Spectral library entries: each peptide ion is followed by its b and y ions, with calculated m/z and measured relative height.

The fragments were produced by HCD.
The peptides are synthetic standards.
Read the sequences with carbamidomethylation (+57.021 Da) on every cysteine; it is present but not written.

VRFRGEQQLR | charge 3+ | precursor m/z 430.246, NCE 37
175.119 -> 0.89 (y1)
256.177 -> 0.18 (b2)
280.177 -> 0.19 (b4^2+)
288.203 -> 0.31 (y2)
308.688 -> 0.06 (b5^2+)
373.209 -> 0.38 (b6^2+)
403.245 -> 0.06 (b3)
416.262 -> 0.36 (y3)
437.238 -> 0.48 (b7^2+)
443.746 -> 0.10 (y7^2+)
501.267 -> 0.67 (b8^2+)
517.281 -> 1.00 (y8^2+)
544.320 -> 0.58 (y4)
557.809 -> 0.19 (b9^2+)
673.363 -> 0.08 (y5)
730.384 -> 0.38 (y6)
745.410 -> 0.09 (b6)
873.469 -> 0.03 (b7)

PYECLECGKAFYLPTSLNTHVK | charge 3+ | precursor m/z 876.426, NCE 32
147.113 -> 0.16 (y1)
261.123 -> 0.23 (b2)
383.240 -> 0.09 (y3)
390.166 -> 0.20 (b3)
498.777 -> 0.11 (y9^2+)
550.197 -> 0.12 (b4)
604.757 -> 0.17 (b10^2+)
663.281 -> 0.11 (b5)
792.323 -> 0.13 (b6)
798.447 -> 0.17 (y7)
899.495 -> 0.17 (y8)
996.547 -> 1.00 (y9)
1109.631 -> 0.17 (y10)
1272.695 -> 0.18 (y11)

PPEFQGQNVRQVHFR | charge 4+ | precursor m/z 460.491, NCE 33
175.119 -> 0.22 (y1)
195.113 -> 0.06 (b2)
230.127 -> 0.09 (y3^2+)
279.661 -> 0.02 (y4^2+)
314.519 -> 0.01 (y7^3+)
322.187 -> 0.28 (y2)
324.155 -> 0.17 (b3)
352.533 -> 0.02 (y8^3+)
395.220 -> 0.02 (y9^3+)
414.227 -> 0.03 (y10^3+)
421.741 -> 0.13 (y6^2+)
459.246 -> 0.26 (y3)
471.224 -> 0.22 (b4)
471.275 -> 0.13 (y7^2+)
505.936 -> 0.03 (y12^3+)
528.297 -> 0.70 (y8^2+)
558.315 -> 0.06 (y4)
577.291 -> 0.06 (b10^2+)
581.301 -> 0.27 (y14^3+)
592.326 -> 0.24 (y9^2+)
599.282 -> 0.08 (b5)
620.837 -> 1.00 (y10^2+)
641.320 -> 0.11 (b11^2+)
656.304 -> 0.09 (b6)
684.866 -> 0.34 (y11^2+)
686.373 -> 0.09 (y5)
690.855 -> 0.04 (b12^2+)
758.400 -> 0.59 (y12^2+)
784.362 -> 0.02 (b7)
822.921 -> 0.36 (y13^2+)

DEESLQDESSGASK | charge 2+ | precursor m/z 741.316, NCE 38
147.113 -> 0.21 (y1)
234.145 -> 0.32 (y2)
245.077 -> 1.00 (b2)
305.182 -> 0.12 (y3)
362.203 -> 0.26 (y4)
374.119 -> 0.25 (b3)
449.235 -> 0.24 (y5)
536.267 -> 0.37 (y6)
665.310 -> 0.29 (y7)
780.337 -> 0.39 (y8)
908.396 -> 0.34 (y9)
1021.480 -> 0.10 (y10)
1108.512 -> 0.12 (y11)

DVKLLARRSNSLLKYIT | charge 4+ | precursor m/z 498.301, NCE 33
120.066 -> 0.42 (y1)
215.103 -> 0.11 (b2)
233.150 -> 0.28 (y2)
414.242 -> 0.02 (b11^3+)
451.937 -> 0.04 (b12^3+)
489.632 -> 0.06 (b13^3+)
512.307 -> 0.03 (y13^3+)
524.308 -> 0.04 (y4)
532.330 -> 0.21 (b14^3+)
550.002 -> 0.32 (y14^3+)
577.344 -> 0.34 (b10^2+)
586.684 -> 0.44 (b15^3+)
592.700 -> 1.00 (y15^3+)
620.860 -> 0.05 (b11^2+)
624.379 -> 0.06 (b16^3+)
625.723 -> 0.06 (y16^3+)
637.392 -> 0.02 (y5)
677.402 -> 0.16 (b12^2+)
733.944 -> 0.40 (b13^2+)
797.991 -> 0.50 (b14^2+)
879.523 -> 0.04 (b15^2+)

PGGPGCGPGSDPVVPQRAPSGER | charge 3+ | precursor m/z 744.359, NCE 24
155.081 -> 0.01 (b2)
175.119 -> 0.03 (y1)
212.103 -> 0.03 (b3)
366.177 -> 0.02 (b5)
499.262 -> 0.06 (y9^2+)
526.208 -> 0.07 (b6)
548.797 -> 0.02 (y10^2+)
583.229 -> 0.03 (b7)
616.305 -> 0.01 (y6)
646.857 -> 1.00 (y12^2+)
704.371 -> 0.01 (y13^2+)
747.887 -> 0.02 (y14^2+)
824.924 -> 0.11 (y16^2+)
853.434 -> 0.17 (y17^2+)
933.450 -> 0.04 (y18^2+)
939.362 -> 0.26 (b11)
961.961 -> 0.02 (y19^2+)
1010.487 -> 0.02 (y20^2+)
1028.979 -> 0.01 (b22^2+)
1038.998 -> 0.01 (y21^2+)
1067.508 -> 0.02 (y22^2+)
1234.552 -> 0.02 (b14)

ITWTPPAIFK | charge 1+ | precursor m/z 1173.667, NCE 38
147.113 -> 0.06 (y1)
215.139 -> 0.15 (b2)
294.181 -> 0.23 (y2)
407.265 -> 0.13 (y3)
478.302 -> 0.08 (y4)
575.355 -> 0.42 (y5)
672.408 -> 1.00 (y6)
773.456 -> 0.06 (y7)

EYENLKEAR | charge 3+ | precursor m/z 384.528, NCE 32
175.119 -> 0.61 (y1)
246.156 -> 0.74 (y2)
252.150 -> 0.22 (y4^2+)
308.692 -> 0.29 (y5^2+)
365.714 -> 0.26 (y6^2+)
375.199 -> 1.00 (y3)
430.235 -> 0.26 (y7^2+)
503.294 -> 0.90 (y4)
511.767 -> 0.09 (y8^2+)
616.378 -> 0.27 (y5)
730.421 -> 0.07 (y6)

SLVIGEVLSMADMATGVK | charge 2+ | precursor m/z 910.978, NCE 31
147.113 -> 0.10 (y1)
201.123 -> 0.88 (b2)
246.181 -> 0.01 (y2)
300.192 -> 1.00 (b3)
303.203 -> 0.11 (y3)
404.250 -> 0.24 (y4)
413.276 -> 0.14 (b4)
470.297 -> 0.09 (b5)
475.287 -> 0.18 (y5)
599.340 -> 0.25 (b6)
606.328 -> 0.25 (y6)
698.408 -> 0.15 (b7)
721.355 -> 0.21 (y7)
792.392 -> 0.38 (y8)
811.492 -> 0.02 (b8)
923.432 -> 0.33 (y9)
1010.465 -> 0.89 (y10)
1123.549 -> 0.72 (y11)
1222.617 -> 0.31 (y12)
1351.660 -> 0.12 (y13)
1408.681 -> 0.53 (y14)
1521.765 -> 0.15 (y15)

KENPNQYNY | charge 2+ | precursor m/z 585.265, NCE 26
182.081 -> 0.56 (y1)
258.145 -> 0.06 (b2)
292.145 -> 0.03 (b5^2+)
296.124 -> 0.55 (y2)
356.175 -> 0.21 (b6^2+)
372.188 -> 0.54 (b3)
437.706 -> 0.12 (b7^2+)
459.187 -> 0.17 (y3)
494.728 -> 0.14 (b8^2+)
583.283 -> 0.19 (b5)
587.246 -> 0.04 (y4)
701.289 -> 0.02 (y5)
711.342 -> 1.00 (b6)
798.342 -> 0.30 (y6)
874.405 -> 0.87 (b7)
912.385 -> 0.06 (y7)
988.448 -> 0.69 (b8)

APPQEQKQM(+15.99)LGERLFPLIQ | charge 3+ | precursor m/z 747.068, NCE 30
147.076 -> 1.00 (y1)
169.097 -> 0.25 (b2)
260.160 -> 0.37 (y2)
266.150 -> 0.02 (b3)
373.245 -> 0.01 (y3)
394.208 -> 0.03 (b4)
470.297 -> 0.14 (y4)
523.251 -> 0.05 (b5)
527.753 -> 0.01 (b9^2+)
651.310 -> 0.03 (b6)
755.378 -> 0.02 (b13^2+)
779.405 -> 0.02 (b7)
811.920 -> 0.05 (b14^2+)
858.977 -> 0.01 (y14^2+)
885.454 -> 0.29 (b15^2+)
907.463 -> 0.06 (b8)
923.498 -> 0.05 (y15^2+)
933.980 -> 0.05 (b16^2+)
990.522 -> 0.52 (b17^2+)
1036.054 -> 0.20 (y17^2+)
1047.064 -> 0.20 (b18^2+)
1072.615 -> 0.03 (y9)
1185.699 -> 0.01 (y10)
1332.734 -> 0.01 (y11)
1460.793 -> 0.01 (y12)